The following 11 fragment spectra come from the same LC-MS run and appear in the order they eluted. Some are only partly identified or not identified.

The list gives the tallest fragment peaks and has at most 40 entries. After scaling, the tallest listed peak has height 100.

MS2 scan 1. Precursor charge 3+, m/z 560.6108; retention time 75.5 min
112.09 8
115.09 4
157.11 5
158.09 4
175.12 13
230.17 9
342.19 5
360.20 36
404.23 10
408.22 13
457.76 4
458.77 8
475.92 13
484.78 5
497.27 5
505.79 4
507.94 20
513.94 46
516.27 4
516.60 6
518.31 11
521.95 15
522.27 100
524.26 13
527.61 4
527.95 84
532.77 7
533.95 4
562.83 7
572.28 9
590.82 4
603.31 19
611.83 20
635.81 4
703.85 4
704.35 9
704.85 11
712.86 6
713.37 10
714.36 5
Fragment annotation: imm(R-17) at 112.09, y1-18 at 157.11, y1-17 at 158.09, y1 at 175.12, whole tag at 230.17, y3-18 at 342.19, y3 at 360.20, b2 at 404.23, b7-98^2 at 505.79, p-98^3 at 527.95, y5 at 572.28, b9-98^2 at 611.83
Matches: {"(tmt)-SSPS(ph)RQRPDQGR": "75%", "(tmt)-SS(ph)PSRQRPDQGR": "10%", "(tmt)-S(ph)SPSRQRPDQGR": "5%"}
These differ only in where the modification sits.
Observed mass: 1678.811 Da

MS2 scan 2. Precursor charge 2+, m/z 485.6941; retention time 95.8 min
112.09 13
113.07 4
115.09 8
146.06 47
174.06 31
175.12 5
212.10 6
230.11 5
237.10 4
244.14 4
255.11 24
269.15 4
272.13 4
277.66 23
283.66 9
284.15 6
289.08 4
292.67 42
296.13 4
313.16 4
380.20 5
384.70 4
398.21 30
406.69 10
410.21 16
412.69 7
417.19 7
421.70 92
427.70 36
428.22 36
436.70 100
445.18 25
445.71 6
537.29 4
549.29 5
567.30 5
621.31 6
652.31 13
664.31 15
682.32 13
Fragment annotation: imm(R-17) at 112.09, a1 at 146.06, b1 at 174.06, y1 at 175.12, y2-18 at 244.14, DR internal at 272.13, b2 at 289.08, y5-98^2 at 292.67, a3 at 417.19, y4-98 at 428.22, p-98^2 at 436.70, b3 at 445.18
Matches: {"(ac)-MDRPS(ph)SR": "50%", "(ac)-MDRPSS(ph)R": "45%"}
These differ only in where the modification sits.
Observed mass: 969.374 Da

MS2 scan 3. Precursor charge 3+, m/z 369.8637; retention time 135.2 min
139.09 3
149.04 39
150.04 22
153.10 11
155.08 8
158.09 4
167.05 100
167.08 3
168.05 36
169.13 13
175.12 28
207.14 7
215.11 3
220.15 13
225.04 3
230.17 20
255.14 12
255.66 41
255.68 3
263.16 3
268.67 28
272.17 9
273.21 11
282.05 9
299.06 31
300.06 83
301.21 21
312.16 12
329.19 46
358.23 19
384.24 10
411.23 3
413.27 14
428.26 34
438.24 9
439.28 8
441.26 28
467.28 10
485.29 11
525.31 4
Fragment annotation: y1-17 at 158.09, y1 at 175.12, whole tag at 230.17, y2-17 at 255.14, y5^2 at 263.16, y2 at 272.17, a1 at 273.21, b1 at 301.21, y3-17 at 312.16, y3 at 329.19, b2-18 at 384.24, y4-17 at 411.23, y4 at 428.26, b3-98 at 485.29, y5 at 525.31
Matches: {"(tmt)-ATT(ph)PVGPR": "55%", "(tmt)-AT(ph)TPVGPR": "45%"}
These differ only in where the modification sits.
Observed mass: 1106.569 Da

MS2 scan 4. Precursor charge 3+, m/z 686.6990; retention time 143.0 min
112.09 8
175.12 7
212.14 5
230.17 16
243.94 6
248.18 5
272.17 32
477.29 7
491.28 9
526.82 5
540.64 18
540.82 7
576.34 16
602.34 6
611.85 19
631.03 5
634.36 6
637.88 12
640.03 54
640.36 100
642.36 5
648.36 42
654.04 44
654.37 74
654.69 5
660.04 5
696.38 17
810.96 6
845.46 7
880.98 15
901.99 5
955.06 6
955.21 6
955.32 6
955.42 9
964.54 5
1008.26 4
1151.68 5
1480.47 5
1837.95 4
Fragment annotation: imm(R-17) at 112.09, y1 at 175.12, whole tag at 230.17, y2 at 272.17, b8^2 at 491.28, b9^2 at 540.82, b10^2 at 576.34, b11^2 at 611.85, p-98^3 at 654.04, p-98^3 isotope at 654.37, b8-17 at 964.54, b10 at 1151.68
Matches: {"(tmt)-GSRPPGTVVAAPGSRS(ph)PR": "80%", "(tmt)-GSRPPGTVVAAPGS(ph)RSPR": "10%"}
These differ only in where the modification sits.
Observed mass: 2057.075 Da

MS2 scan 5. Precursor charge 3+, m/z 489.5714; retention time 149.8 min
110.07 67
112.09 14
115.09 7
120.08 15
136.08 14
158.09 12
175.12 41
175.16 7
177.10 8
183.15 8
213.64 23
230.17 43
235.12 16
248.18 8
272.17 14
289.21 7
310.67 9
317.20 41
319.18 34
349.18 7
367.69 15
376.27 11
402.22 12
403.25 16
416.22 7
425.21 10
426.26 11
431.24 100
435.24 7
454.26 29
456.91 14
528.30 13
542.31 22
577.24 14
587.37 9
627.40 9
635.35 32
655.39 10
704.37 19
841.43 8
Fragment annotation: imm(H) at 110.07, imm(R-17) at 112.09, imm(Y) at 136.08, y1-17 at 158.09, y1 at 175.12, whole tag at 230.17, PH internal at 235.12, a1 at 289.21, b1 at 317.20, b5-98^2 at 367.69, a2 at 403.25, b6-98^2 at 416.22, y3 at 425.21, b2 at 431.24, p-98^3 at 456.91, b3 at 528.30, y5 at 635.35, y6-98 at 704.37, y7-98 at 841.43
Matches: {"(tmt)-SNPHS(ph)PISYR": "99%"}
Error: +0.4 ppm | Intensity explained: 64% | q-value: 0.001 | Observed mass: 1465.692 Da

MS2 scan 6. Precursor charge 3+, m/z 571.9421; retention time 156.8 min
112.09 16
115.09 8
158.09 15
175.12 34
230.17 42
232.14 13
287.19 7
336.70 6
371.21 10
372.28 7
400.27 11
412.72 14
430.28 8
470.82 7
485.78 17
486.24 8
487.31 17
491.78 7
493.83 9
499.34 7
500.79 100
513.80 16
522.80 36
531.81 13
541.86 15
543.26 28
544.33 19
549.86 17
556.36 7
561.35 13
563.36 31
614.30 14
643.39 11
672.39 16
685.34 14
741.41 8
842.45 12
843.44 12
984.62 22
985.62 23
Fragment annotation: imm(R-17) at 112.09, y1-17 at 158.09, y1 at 175.12, whole tag at 230.17, y2 at 232.14, b2 at 430.28, y6-98 at 486.24, b3 at 487.31, y7-98 at 543.26, b4 at 544.33, y8-98 at 614.30, b5 at 672.39, y9-98 at 685.34, b6-18 at 741.41, b7-18 at 842.45, b7-17 at 843.44
Matches: {"(tmt)-SLGGQSTAAAGGGAS(ph)GR": "99%"}
Error: -0.1 ppm | Intensity explained: 40% | Observed mass: 1712.804 Da

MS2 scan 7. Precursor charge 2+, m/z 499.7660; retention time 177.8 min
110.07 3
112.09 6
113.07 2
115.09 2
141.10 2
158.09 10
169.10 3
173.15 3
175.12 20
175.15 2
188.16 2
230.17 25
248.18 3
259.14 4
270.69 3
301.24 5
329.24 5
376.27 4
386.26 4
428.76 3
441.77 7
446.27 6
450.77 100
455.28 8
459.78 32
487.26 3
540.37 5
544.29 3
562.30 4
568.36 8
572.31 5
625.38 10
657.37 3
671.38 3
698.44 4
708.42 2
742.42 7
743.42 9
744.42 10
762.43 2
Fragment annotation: imm(R-17) at 112.09, y1-17 at 158.09, y1 at 175.12, whole tag at 230.17, y2-17 at 259.14, a1 at 301.24, b1 at 329.24, b2 at 386.26, y4 at 446.27, p-98^2 at 450.77, b3-98 at 455.28, b4-98 at 568.36, y6-98 at 572.31, b5-98 at 625.38
Matches: {"(tmt)-VGS(ph)LGTR": "90%"}
Error: +1.4 ppm | Intensity explained: 63% | Observed mass: 997.517 Da

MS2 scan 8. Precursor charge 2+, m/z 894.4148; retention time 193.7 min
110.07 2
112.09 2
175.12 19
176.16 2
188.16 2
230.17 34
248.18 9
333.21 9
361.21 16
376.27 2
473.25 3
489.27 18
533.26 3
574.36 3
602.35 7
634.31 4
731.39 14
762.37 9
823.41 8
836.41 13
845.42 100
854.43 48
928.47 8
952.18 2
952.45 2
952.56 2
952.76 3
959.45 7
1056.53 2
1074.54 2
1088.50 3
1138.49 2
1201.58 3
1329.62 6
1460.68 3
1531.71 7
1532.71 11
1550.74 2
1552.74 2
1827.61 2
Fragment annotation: imm(R-17) at 112.09, y1 at 175.12, whole tag at 230.17, a1 at 333.21, b1 at 361.21, b2 at 489.27, y4 at 533.26, a3 at 574.36, b3 at 602.35, y5 at 634.31, b4 at 731.39, y6 at 762.37, b6-98 at 928.47, y8-98 at 959.45, b7-98 at 1056.53, y9-98 at 1088.50, y10-98 at 1201.58
Matches: {"(tmt)-MQLENT(ph)QTTQER": "98%"}
Error: +1.5 ppm | Intensity explained: 40% | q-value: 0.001 | Observed mass: 1786.815 Da

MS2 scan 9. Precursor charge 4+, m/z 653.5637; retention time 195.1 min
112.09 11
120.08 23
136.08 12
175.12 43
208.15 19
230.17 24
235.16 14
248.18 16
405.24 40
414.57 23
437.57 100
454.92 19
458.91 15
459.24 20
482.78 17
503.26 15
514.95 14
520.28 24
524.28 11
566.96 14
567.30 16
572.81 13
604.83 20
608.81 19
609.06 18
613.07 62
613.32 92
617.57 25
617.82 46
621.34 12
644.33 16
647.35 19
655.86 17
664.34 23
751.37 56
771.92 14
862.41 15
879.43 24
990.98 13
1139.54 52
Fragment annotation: imm(R-17) at 112.09, imm(F) at 120.08, imm(Y) at 136.08, y1 at 175.12, whole tag at 230.17, y4-17 at 503.26, y4 at 520.28, y6 at 664.34, y7 at 751.37, y8-17 at 862.41, y8 at 879.43, y18-98^2 at 990.98, y10 at 1139.54
Matches: {"(tmt)-M(ox)RPSTARPYS(ph)PYQSGSPTFR": "70%", "(tmt)-M(ox)RPS(ph)TARPYSPYQSGSPTFR": "10%", "(tmt)-M(ox)RPST(ph)ARPYSPYQSGSPTFR": "5%"}
These differ only in where the modification sits.
Observed mass: 2610.226 Da

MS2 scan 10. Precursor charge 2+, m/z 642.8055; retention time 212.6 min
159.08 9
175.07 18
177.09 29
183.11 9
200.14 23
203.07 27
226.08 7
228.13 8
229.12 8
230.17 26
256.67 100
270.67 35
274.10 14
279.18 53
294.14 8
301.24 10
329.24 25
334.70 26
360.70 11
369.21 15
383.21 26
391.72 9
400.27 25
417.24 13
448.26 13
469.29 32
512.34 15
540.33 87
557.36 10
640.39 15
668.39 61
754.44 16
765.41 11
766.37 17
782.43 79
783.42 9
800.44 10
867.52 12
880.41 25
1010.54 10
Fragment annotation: y2-18 at 159.08, DS-28 internal at 175.07, y2 at 177.09, NI-28 internal at 200.14, DS internal at 203.07, NI internal at 228.13, ID internal at 229.12, whole tag at 230.17, y3-18 at 274.10, a1 at 301.24, b1 at 329.24, b2 at 400.27, b3-98 at 469.29, b4-98 at 540.33, b5-98 at 668.39, b5 at 766.37, b6-98 at 782.43, b6 at 880.41, b8-98 at 1010.54
Matches: {"(tmt)-VAS(ph)AQNIDSA": "99%"}
Error: +0.2 ppm | Intensity explained: 56% | Observed mass: 1283.596 Da

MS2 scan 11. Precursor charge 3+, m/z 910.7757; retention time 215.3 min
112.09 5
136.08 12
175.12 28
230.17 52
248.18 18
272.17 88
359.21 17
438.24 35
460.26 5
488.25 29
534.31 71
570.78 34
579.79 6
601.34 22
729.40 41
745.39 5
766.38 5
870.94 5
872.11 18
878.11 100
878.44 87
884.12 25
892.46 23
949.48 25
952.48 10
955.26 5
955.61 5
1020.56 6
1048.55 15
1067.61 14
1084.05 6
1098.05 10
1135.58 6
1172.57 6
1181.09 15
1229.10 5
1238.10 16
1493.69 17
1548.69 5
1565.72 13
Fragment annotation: imm(R-17) at 112.09, imm(Y) at 136.08, y1 at 175.12, whole tag at 230.17, y2 at 272.17, b1 at 359.21, y4-98 at 438.24, a2 at 460.26, b2 at 488.25, y8-98^2 at 534.31, b3 at 601.34, b4 at 729.40, y15-98^2 at 870.94, p-98^3 at 878.11, b5 at 892.46, b6 at 949.48, y16-98^2 at 952.48, a7 at 1020.56, b7 at 1048.55, y8-98 at 1067.61, b16^2 at 1098.05, b8 at 1135.58, b18-98^2 at 1181.09, b12-17 at 1548.69, b12 at 1565.72
Matches: {"(tmt)-EELQYGVSNSNDGTNK(tmt)PS(ph)PR": "99%"}
Error: -0.4 ppm | Intensity explained: 72% | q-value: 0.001 | Observed mass: 2729.305 Da

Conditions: The sample was sourced from Chlamydomonas reinhardtii. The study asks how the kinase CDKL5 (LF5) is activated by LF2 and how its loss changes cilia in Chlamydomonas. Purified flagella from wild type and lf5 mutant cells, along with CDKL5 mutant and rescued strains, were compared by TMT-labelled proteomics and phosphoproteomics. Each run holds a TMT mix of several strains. The protease here was trypsin. The technique used to fragment the peptides was HCD.